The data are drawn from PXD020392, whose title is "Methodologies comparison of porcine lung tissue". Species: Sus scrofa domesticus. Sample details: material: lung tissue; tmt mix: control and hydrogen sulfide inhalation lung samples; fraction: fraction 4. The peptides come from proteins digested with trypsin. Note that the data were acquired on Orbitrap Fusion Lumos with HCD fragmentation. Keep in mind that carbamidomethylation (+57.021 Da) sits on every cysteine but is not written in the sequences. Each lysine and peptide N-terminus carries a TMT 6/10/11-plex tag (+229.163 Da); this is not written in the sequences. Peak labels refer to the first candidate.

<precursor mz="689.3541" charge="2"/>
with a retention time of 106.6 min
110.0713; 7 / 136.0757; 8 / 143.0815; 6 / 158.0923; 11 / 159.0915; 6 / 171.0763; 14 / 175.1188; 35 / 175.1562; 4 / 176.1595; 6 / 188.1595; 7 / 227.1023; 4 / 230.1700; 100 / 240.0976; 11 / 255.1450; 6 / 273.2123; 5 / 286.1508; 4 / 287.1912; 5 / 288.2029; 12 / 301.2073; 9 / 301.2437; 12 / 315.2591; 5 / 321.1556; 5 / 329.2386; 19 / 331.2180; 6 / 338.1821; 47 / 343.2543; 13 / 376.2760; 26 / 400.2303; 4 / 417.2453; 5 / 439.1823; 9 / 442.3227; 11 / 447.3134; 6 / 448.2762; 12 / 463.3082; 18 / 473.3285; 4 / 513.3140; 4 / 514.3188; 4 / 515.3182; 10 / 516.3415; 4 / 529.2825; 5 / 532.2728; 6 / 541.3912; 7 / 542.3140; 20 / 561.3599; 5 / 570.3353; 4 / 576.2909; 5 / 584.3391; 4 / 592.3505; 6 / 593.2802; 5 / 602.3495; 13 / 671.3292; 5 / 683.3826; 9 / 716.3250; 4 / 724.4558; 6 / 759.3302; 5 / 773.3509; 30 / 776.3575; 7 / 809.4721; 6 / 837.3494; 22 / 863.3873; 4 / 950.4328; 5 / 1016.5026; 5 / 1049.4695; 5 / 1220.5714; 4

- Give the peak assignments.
  y1 +R 175.1188
y2 +Y 338.1821
y6 776.3575
y7 +S 863.3873
y8 +W 1049.4695
b1 +V 329.2386
b2 +W 515.3182
b3 +S 602.3495
y1-NH3 158.0923
y2-NH3 321.1556
y6-NH3 759.3302
b3-H2O 584.3391
a1 301.2437
internal PPED 439.1823
imm Y 136.0757
imm W 159.0915
tag ion 230.1700

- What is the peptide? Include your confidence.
  VWSPPEDYR
ID confidence: 0.99

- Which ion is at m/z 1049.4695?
  At m/z 1049.4695: y8, corresponding to the last 8 residues (WSPPEDYR), charge 1+.

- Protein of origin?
  Large ribosomal subunit protein uL13m (MRPL13, K7GP19), residues 188 to 196.

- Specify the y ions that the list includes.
  y1, y2, y6, y7 and y8.